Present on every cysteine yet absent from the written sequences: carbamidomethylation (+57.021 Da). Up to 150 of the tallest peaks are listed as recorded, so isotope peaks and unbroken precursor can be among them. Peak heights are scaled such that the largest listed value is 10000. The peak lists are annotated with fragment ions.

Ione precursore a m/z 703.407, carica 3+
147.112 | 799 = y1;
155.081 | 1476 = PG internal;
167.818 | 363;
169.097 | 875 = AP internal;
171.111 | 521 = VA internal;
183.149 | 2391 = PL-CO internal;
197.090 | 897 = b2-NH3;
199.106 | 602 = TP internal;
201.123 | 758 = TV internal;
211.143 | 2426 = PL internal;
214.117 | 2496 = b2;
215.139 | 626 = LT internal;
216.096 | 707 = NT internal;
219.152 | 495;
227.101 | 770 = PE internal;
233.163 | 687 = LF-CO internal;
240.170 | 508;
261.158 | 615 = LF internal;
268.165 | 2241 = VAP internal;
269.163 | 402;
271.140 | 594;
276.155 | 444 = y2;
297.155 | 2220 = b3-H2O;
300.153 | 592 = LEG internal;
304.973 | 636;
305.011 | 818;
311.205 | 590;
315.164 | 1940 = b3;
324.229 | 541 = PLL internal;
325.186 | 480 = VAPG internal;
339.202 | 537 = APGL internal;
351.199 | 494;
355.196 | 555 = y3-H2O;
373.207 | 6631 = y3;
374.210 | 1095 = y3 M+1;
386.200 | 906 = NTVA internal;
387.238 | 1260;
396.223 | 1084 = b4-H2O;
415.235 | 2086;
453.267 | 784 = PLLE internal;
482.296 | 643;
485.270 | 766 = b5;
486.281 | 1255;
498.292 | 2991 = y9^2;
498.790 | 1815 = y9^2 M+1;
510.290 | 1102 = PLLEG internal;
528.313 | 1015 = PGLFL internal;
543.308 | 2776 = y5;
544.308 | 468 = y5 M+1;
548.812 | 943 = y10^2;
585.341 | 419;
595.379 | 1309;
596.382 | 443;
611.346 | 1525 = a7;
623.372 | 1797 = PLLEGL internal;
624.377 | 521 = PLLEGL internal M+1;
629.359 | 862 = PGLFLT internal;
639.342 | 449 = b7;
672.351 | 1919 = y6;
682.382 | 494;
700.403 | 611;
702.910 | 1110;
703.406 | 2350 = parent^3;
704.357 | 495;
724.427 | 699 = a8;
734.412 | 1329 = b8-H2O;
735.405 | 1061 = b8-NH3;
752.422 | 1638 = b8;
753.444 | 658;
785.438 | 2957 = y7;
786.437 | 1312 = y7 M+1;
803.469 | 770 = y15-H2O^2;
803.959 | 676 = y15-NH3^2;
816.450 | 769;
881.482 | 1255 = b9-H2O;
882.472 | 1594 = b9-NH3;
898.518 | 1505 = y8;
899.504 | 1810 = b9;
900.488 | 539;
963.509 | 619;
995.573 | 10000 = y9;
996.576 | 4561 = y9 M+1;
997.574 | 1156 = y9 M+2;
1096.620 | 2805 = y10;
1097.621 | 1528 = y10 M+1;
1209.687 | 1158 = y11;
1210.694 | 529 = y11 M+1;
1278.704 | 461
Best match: VNTVAPGLFLTPLLEGLPEK (confident)
Chemical formula: C99H162N22O28 | Calculated mass: 2107.1929 Da | Share of listed intensity explained: 84% | Bonds covered: 15 of 19 | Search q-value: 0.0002 | Observed mass: 2107.199 Da

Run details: The proteins underwent trypsin digestion. Measured on Q Exactive HF-X (HCD).